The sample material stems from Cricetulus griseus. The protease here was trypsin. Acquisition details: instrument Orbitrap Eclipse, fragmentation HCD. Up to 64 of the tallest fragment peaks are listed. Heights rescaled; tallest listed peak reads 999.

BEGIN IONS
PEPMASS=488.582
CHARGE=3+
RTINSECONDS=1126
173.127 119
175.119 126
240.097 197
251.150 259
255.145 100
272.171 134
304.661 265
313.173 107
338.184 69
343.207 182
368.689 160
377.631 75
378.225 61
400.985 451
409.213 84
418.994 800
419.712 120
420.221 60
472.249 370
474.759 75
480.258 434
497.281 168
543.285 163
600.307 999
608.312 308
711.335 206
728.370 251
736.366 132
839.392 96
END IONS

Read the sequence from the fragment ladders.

Precursor record: m/z 488.582 | charge 3+ | neutral mass 1462.724 Da.

The y-ion series, read from the C-terminus, with a start of 19.018 (water plus a proton):
y1 175.119: +156.101 = R
y2 272.171: +97.052 = P
y3 343.207: +71.036 = A
y4 472.249: +129.042 = E
y5 543.285: +71.036 = A
y6 600.307: +57.022 = G
y7 728.370: +128.063 = Q
MH+ minus the last y ion: 735.36 = a gap, not read here

b series, reading in from the N-terminus, initial value a proton (1.007):
b2 251.150: +250.143 = a gap that could be H + L/I
b3 338.184: +87.034 = S
b4 409.213: +71.029 = A
b5 480.258: +71.045 = A
b6 608.312: +128.054 = Q
b7 736.366: +128.054 = Q

So far the sequence reads {250.143}SAAQQQGAEAPR, with masses in place of the unread parts.

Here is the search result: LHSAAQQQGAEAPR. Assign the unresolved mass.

- LH: calculated 250.143, observed 250.143
Whole peptide: calculated 1462.728 Da, measured 1462.724.

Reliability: 99%
Fragment matches:
* 600.307 = y6
* 480.258 = b5
* 472.249 = y4
* 608.312 = b6
* 304.661 = b6^2
* 251.150 = b2
* 728.370 = y7
* 711.335 = y7-NH3
* 343.207 = y3
* 543.285 = y5
* 368.689 = b7^2
* 272.171 = y2
* 736.366 = b7
* 175.119 = y1
* 419.712 = y8-H2O^2
* 255.145 = y2-NH3
* 839.392 = y8-NH3
* 409.213 = b4
* 338.184 = b3